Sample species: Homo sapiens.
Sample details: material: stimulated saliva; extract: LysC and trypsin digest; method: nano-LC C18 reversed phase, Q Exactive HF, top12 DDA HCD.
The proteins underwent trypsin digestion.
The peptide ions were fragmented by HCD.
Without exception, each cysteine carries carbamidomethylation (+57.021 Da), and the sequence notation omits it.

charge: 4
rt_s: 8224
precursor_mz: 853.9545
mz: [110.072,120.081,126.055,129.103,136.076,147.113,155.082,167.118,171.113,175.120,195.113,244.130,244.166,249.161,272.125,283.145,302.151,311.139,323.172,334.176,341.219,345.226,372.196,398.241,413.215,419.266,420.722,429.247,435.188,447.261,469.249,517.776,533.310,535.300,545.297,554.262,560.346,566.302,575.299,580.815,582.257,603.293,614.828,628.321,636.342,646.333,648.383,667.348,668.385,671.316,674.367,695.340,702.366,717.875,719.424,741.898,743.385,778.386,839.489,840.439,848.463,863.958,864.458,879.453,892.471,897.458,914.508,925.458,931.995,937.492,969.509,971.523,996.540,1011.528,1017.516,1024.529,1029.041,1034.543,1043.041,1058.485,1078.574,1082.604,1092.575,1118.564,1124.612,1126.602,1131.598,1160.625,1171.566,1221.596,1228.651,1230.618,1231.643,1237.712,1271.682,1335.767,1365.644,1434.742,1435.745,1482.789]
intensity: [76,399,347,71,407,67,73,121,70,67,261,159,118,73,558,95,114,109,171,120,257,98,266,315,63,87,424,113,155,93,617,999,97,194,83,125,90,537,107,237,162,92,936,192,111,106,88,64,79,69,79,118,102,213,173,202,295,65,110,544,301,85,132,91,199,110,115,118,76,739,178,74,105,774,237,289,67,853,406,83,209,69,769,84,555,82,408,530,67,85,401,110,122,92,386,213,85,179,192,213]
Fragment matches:
  120.081 Imm-F
  136.076 Imm-Y
  155.082 b2
  167.118 int. PP-CO
  175.120 y1
  195.113 int. PP
  302.151 int. PFG
  323.172 int. PPQ
  372.196 y7++
  420.722 y8++
  469.249 y9++
  517.776 y10++
  533.310 int. PPGPLA
  545.297 b11++
  566.302 y11++
  580.815 b12++
  603.293 int. PFGPGF
  614.828 y12++
  628.321 b6
  646.333 y6
  741.898 b15++
  743.385 y7
  840.439 y8
  863.958 b17++
  864.458 b17++ isotope
  879.453 b9
  892.471 b18++
  931.995 b19-H2O++
  937.492 y9
  969.509 b20++
  1017.516 y10-NH3
  1034.543 y10
  1043.041 b21++
  1092.575 b22++
  1131.598 y11
  1160.625 b12
  1228.651 y12
  1482.789 b15
Sequence: GPRGPYPPGPLAPPQPFGPGFVPPPPPPPYGPGR as its M+1 isotope
Est. probability: 0.90
Calculated monoisotopic mass: 3410.7717 Da; Source protein: Submaxillary gland androgen-regulated protein 3B (SMR3B, P02814); Residues: 25-58; Neutral mass: 3411.789 Da (M+1 peak); Residues whose order the peaks leave open: G1-P2, R3-Y6, P7-G9, P10-L11, P13-Q15, P16-F17, P19-G20, P29-G33